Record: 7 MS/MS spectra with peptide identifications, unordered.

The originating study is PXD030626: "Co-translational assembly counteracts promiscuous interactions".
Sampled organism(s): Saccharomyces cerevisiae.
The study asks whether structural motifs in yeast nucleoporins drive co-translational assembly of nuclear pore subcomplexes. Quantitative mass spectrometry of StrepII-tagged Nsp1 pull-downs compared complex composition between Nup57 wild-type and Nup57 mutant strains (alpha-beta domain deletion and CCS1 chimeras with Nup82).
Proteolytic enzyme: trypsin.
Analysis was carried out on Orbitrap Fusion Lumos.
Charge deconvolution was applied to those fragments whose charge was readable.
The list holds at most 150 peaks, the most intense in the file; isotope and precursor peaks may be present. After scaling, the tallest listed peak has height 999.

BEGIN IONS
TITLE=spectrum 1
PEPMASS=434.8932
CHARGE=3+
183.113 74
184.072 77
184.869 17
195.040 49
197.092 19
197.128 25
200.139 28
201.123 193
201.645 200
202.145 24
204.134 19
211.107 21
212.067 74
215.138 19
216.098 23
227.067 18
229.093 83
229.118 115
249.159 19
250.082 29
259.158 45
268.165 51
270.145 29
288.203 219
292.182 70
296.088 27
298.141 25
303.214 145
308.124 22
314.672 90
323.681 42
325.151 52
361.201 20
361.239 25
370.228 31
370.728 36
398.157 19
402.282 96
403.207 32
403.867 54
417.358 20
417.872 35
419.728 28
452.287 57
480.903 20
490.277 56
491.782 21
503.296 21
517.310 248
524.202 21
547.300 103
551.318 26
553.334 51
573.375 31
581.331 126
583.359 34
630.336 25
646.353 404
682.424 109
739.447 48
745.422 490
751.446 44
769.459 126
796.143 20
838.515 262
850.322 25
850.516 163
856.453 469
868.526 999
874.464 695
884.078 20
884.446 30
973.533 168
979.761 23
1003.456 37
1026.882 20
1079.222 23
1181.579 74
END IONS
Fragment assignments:
303.214 y2
402.282 y3
201.645 y3++
517.310 y4
259.158 y4++
646.353 y5
323.681 y5++
745.422 y6
874.464 y7
973.533 y8
229.093 b2
314.672 y5-H2O++
856.453 y7-H2O
212.067 b2-NH3
183.113 int TV-H2O
201.123 int TV
211.107 int VE-H2O
216.098 int NT
229.118 int VE
202.145 y3++ isotope
Leading candidate: NNTVEVEDVKR (99%)
Chemical formula: C53H91N17O21
Backbone bonds with an ion: 8 of 10
Order taken from the database: K10-R11

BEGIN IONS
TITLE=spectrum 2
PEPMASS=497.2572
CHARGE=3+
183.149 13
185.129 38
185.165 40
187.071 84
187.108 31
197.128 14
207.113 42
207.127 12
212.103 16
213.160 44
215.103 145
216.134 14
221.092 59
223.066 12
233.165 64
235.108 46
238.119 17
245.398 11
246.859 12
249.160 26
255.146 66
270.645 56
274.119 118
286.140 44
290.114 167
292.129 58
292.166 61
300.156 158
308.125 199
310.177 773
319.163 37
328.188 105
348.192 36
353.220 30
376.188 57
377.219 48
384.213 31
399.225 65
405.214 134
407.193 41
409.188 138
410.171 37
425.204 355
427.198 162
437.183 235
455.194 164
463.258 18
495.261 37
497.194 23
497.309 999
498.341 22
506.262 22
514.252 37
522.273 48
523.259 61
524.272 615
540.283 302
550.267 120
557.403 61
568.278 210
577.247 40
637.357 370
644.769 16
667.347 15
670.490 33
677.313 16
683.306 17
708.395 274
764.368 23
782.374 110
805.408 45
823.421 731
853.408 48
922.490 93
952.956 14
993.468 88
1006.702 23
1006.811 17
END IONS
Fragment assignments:
310.177 y2
425.204 y3
524.272 y4
637.357 y5
708.395 y6
823.421 y7
922.490 y8
221.092 b2
308.125 b3
455.194 b4
568.278 b5
667.347 b6
782.374 b7
853.408 b8
292.166 y2-H2O
407.193 y3-H2O
506.262 y4-H2O
805.408 y7-H2O
290.114 b3-H2O
437.183 b4-H2O
550.267 b5-H2O
764.368 b7-H2O
427.198 a4
540.283 a5
185.129 int AL
185.165 int IV-CO
187.071 int DA
187.108 int VD-CO
207.113 int SF-CO
213.160 int IV
215.103 int VD
235.108 int SF
274.119 int GSF-H2O
286.140 int VDA
292.129 int GSF
300.156 int DAL
328.188 int IVD
348.192 int SFI
399.225 int IVDA
405.214 int GSFI
Leading candidate: YGSFIVDALVDYK (99%)
Chemical formula: C71H104N14O21
Backbone bonds with an ion: 10 of 12
Order taken from the database: Y1-G2, Y12-K13

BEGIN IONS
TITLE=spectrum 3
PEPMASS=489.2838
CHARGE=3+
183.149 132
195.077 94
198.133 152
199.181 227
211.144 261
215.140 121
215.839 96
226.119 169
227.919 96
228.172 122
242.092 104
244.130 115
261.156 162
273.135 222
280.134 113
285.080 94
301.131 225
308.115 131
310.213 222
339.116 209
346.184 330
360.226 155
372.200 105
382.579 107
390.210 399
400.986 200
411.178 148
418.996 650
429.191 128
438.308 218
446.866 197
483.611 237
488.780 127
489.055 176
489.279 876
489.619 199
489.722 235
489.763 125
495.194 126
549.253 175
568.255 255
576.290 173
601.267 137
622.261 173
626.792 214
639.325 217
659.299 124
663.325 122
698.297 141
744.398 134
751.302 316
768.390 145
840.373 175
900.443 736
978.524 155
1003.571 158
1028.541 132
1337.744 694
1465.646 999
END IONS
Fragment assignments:
261.156 y2
360.226 y3
900.443 y8
1028.541 y9
1337.744 y12
438.308 b4
244.130 y2-NH3
211.144 b4-NH3++
483.611 p-NH3+++
310.213 int PLV
Leading candidate: KPLVKPQEADVNK (90%)
Chemical formula: C65H112N18O20
Backbone bonds with an ion: 5 of 12
Order taken from the database: P2-V4, P6-D10, N12-K13

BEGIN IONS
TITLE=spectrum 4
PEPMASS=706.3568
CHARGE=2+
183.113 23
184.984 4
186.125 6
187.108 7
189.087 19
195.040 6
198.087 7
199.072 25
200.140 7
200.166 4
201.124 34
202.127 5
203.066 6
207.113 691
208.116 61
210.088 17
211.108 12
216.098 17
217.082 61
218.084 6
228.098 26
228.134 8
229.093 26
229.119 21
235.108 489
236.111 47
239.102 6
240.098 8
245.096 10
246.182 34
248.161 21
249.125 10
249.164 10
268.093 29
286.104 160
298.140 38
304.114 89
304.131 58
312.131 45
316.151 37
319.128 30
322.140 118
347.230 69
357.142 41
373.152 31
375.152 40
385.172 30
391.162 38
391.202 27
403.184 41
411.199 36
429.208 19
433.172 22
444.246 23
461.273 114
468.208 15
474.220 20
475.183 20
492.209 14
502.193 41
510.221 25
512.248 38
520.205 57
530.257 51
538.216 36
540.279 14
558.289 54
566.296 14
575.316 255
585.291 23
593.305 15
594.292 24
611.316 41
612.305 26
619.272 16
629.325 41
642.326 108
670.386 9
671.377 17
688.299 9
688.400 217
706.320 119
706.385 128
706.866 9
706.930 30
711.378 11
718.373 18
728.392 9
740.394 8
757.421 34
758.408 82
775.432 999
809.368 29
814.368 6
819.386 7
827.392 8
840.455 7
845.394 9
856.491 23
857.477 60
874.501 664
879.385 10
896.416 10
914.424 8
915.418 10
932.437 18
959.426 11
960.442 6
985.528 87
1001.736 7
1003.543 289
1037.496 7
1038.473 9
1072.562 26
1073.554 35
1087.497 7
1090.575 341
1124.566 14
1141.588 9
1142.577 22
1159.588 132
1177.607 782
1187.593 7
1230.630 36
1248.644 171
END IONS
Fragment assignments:
246.182 y2
347.230 y3
461.273 y4
575.316 y5
688.400 y6
775.432 y7
874.501 y8
1003.543 y9
1090.575 y10
1177.607 y11
1248.644 y12
235.108 b2
322.140 b3
538.216 b5
444.246 y4-NH3
558.289 y5-NH3
670.386 y6-H2O
671.377 y6-NH3
757.421 y7-H2O
758.408 y7-NH3
856.491 y8-H2O
857.477 y8-NH3
985.528 y9-H2O
1072.562 y10-H2O
1073.554 y10-NH3
1159.588 y11-H2O
1230.630 y12-H2O
304.131 b3-H2O
391.162 b4-H2O
520.205 b5-H2O
619.272 b6-H2O
819.386 b8-H2O
207.113 a2
510.221 a5
183.113 int SL-H2O
187.108 int VS
189.087 int SE-CO
198.087 int NT-H2O
199.072 int SE-H2O
200.140 int LN-CO
201.124 int SL
211.108 int EV-H2O
216.098 int NT
217.082 int SE
228.134 int LN
229.093 int NN
229.119 int EV
286.104 int SSE-H2O
298.140 int SEV-H2O
304.114 int SSE
316.151 int SEV
375.152 int ASSE
403.184 int SSEV
429.208 int SLNN
202.127 int SL isotope
208.116 a2 isotope
218.084 int SE isotope
236.111 b2 isotope
Leading candidate: YASSEVSLNNTVK (99%)
Chemical formula: C60H98N16O23
Backbone bonds with an ion: 11 of 12
Order taken from the database: V12-K13

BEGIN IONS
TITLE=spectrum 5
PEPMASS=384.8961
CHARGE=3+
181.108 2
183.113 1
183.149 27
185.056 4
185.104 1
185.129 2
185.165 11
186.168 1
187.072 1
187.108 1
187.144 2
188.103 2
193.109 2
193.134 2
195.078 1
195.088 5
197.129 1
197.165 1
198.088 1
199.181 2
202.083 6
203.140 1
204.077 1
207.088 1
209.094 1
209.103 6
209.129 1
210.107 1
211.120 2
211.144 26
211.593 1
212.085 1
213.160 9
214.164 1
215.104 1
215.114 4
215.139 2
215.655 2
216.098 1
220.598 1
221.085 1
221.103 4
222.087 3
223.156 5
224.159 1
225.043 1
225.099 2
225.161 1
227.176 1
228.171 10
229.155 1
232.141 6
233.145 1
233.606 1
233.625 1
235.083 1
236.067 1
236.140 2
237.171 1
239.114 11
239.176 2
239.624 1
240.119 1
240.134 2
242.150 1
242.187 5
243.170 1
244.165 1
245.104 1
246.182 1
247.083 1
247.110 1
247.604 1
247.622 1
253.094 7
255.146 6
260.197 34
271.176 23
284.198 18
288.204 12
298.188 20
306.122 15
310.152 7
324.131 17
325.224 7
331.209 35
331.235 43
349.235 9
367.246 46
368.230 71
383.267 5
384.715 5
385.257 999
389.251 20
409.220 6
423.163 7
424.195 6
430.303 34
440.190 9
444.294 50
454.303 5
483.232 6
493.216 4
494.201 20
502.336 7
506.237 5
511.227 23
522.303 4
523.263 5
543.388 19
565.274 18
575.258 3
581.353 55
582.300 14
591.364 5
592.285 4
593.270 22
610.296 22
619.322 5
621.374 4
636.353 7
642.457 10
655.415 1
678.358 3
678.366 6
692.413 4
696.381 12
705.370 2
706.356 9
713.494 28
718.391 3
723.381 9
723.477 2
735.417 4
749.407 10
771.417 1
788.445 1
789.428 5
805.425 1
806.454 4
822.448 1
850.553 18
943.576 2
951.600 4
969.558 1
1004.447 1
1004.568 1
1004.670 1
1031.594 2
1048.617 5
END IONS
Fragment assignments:
260.197 y2
331.235 y3
430.303 y4
215.655 y4++
543.388 y5
642.457 y6
713.494 y7
850.553 y8
951.600 y9
202.083 b2
440.190 b4
220.598 b4++
511.227 b5
610.296 b6
723.381 b7
822.448 b8
242.187 y2-H2O
243.170 y2-NH3
1048.617 y10-NH3
185.056 b2-NH3
423.163 b4-NH3
211.593 b4-H2O++
212.085 b4-NH3++
493.216 b5-H2O
494.201 b5-NH3
247.110 b5-H2O++
247.604 b5-NH3++
592.285 b6-H2O
593.270 b6-NH3
705.370 b7-H2O
706.356 b7-NH3
805.425 b8-NH3
483.232 a5
582.300 a6
284.198 int AVL
310.152 int THA
383.267 int AVLV
409.220 int THAV
424.195 int NTHA
Leading candidate: SNTHAVLVALK (99%)
Chemical formula: C51H89N15O15
Backbone bonds with an ion: 8 of 10
Order taken from the database: S1-N2, L10-K11

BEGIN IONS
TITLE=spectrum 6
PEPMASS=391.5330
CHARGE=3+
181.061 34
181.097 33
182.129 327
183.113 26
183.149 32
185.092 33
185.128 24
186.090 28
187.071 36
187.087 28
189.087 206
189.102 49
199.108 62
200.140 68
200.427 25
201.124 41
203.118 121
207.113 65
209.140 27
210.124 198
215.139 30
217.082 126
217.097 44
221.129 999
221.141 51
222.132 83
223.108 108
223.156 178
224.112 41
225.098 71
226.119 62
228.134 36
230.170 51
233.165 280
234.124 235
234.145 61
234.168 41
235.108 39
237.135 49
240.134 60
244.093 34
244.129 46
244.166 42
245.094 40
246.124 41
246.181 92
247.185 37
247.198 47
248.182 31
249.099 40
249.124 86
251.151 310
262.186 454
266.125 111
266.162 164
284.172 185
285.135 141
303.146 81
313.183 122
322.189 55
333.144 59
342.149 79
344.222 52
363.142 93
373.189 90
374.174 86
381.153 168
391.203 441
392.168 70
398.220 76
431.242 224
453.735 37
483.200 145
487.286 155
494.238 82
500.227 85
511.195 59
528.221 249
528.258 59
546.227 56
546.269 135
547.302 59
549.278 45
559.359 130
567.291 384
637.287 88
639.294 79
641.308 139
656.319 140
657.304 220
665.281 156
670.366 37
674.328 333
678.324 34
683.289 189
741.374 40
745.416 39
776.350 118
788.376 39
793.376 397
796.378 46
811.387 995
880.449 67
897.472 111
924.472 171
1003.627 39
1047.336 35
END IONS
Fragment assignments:
284.172 y2
431.242 y3
546.269 y4
674.328 y5
811.387 y6
924.472 y7
249.124 b2
266.162 y2-H2O
528.258 y4-H2O
656.319 y5-H2O
657.304 y5-NH3
793.376 y6-H2O
453.735 y7-H2O++
221.129 a2
381.153 int HQD
398.220 int FIH
494.238 int IHQD
528.221 int HQDF
222.132 a2 isotope
Leading candidate: TFIHQDFHK (99%)
Chemical formula: C55H77N15O14
Backbone bonds with an ion: 6 of 8
Order taken from the database: T1-F2, H8-K9

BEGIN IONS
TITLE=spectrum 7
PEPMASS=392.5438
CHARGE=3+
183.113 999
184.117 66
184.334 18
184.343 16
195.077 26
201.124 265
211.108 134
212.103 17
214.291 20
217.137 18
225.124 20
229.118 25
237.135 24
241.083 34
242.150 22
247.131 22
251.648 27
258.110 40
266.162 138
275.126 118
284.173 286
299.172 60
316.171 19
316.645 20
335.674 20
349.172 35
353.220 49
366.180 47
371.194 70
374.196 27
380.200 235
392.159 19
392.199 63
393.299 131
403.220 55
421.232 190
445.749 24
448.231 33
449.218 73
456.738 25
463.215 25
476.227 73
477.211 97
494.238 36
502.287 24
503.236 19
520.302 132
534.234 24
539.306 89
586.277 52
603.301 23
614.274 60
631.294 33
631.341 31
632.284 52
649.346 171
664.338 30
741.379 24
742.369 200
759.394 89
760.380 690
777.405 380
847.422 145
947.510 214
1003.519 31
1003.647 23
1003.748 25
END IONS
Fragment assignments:
284.173 y2
421.232 y3
520.302 y4
649.346 y5
777.405 y6
445.749 y7++
947.510 y8
229.118 b2
266.162 y2-H2O
403.220 y3-H2O
502.287 y4-H2O
631.341 y5-H2O
316.171 y5-H2O++
759.394 y6-H2O
760.380 y6-NH3
380.200 y6-H2O++
211.108 b2-H2O
201.124 a2
237.135 int VH
242.150 int IQ
247.131 int HH-CO
258.110 int QE
275.126 int HH
299.172 int GIQ
366.180 int EVH
371.194 int IQE
374.196 int VHH
494.238 int QEVH
503.236 int EVHH
Leading candidate: EVGIQEVHHK (99%)
Chemical formula: C51H82N16O16
Backbone bonds with an ion: 7 of 9
Order taken from the database: E1-V2, H9-K10